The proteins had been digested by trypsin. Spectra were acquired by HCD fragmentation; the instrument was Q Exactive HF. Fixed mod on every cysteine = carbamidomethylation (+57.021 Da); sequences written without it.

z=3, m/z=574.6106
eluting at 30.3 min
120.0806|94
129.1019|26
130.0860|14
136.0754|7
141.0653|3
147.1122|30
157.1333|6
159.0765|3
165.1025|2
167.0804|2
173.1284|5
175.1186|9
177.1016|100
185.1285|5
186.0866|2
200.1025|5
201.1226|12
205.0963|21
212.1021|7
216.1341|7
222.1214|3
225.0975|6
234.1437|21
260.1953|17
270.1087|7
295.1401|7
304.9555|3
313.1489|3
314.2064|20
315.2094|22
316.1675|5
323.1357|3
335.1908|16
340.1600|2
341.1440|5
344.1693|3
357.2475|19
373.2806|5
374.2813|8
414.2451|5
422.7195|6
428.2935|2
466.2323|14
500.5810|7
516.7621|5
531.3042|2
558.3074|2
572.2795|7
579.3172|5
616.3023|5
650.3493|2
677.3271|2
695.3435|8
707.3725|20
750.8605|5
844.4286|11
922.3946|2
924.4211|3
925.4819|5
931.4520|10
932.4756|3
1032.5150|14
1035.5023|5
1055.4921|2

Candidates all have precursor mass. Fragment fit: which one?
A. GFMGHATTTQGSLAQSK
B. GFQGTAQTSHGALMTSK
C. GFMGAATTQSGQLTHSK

Answer: B (GFQGTAQTSHGALMTSK). Looking at matched b and y ions, we get 3 for A, 15 for B and 3 for C.

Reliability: 99%
Identified fragments: immonium F = 120.0806, y1-18 = 129.1019, y1-17 = 130.0860, internal GT-18 = 141.0653, y1 = 147.1122, internal AL-28 = 157.1333, internal GT = 159.0765, a2 = 177.1016, internal AL = 185.1285, internal QG = 186.0866, internal AQ = 200.1025, b2 = 205.0963, y2-18 = 216.1341, internal SH = 225.0975, y2 = 234.1437, internal ALM = 316.1675, y3 = 335.1908, y8^2 = 422.7195, y4 = 466.2323, y10^2 = 516.7621, y11-17^2 = 572.2795, y5 = 579.3172, y12^2 = 616.3023, y6 = 650.3493, y14^2 = 695.3435, y7 = 707.3725, y15-17^2 = 750.8605, y8 = 844.4286, y9 = 931.4520, y10 = 1032.5150